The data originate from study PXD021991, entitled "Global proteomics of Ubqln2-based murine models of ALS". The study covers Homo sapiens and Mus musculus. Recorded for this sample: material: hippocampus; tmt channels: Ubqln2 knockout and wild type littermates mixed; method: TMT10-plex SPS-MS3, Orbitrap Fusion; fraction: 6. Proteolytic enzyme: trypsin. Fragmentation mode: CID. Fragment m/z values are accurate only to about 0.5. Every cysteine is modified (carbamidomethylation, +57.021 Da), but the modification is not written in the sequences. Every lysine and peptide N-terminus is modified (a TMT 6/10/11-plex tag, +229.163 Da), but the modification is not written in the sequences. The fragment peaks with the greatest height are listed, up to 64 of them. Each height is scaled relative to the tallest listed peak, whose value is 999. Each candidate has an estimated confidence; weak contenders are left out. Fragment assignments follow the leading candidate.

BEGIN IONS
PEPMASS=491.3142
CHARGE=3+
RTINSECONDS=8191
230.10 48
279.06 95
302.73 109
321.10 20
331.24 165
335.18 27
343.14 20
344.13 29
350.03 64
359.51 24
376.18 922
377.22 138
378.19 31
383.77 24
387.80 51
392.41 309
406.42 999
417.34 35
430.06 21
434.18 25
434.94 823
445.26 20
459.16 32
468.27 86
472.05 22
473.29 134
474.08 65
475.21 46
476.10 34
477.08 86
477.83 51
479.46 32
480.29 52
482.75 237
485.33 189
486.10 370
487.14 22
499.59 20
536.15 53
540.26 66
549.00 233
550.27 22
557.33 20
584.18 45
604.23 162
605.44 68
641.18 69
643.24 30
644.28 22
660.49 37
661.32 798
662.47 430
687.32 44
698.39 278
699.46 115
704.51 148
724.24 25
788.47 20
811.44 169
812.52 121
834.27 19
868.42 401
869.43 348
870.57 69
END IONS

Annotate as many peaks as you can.
376.18 (y1), 604.23 (y3), 302.73 (y3²⁺), 661.32 (y4), 331.24 (y4²⁺), 387.80 (y5²⁺), 343.14 (b1), 698.39 (b4), 811.44 (b5), 406.42 (b5²⁺), 868.42 (b6), 434.94 (b6²⁺), 549.00 (b8²⁺), 473.29 (y2-H2O), 482.75 (b7-H2O²⁺ or b7-NH3²⁺), 485.33 (p-H2O³⁺), 377.22 (y1+i), 662.47 (y4+i), 699.46 (b4+i)

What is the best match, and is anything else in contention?
LLQNIGIDK (0.99)

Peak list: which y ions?
y1, y3, y4 and y5.

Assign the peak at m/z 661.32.
Ion: y4. m/z: 661.32. Corresponds to the last 4 residues (GIDK), charge 1+.

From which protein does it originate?
Zinc transporter ZIP6 (SLC39A6, Q13433, Homo sapiens), residues 78 to 86; number of other genes with the same peptide: 1.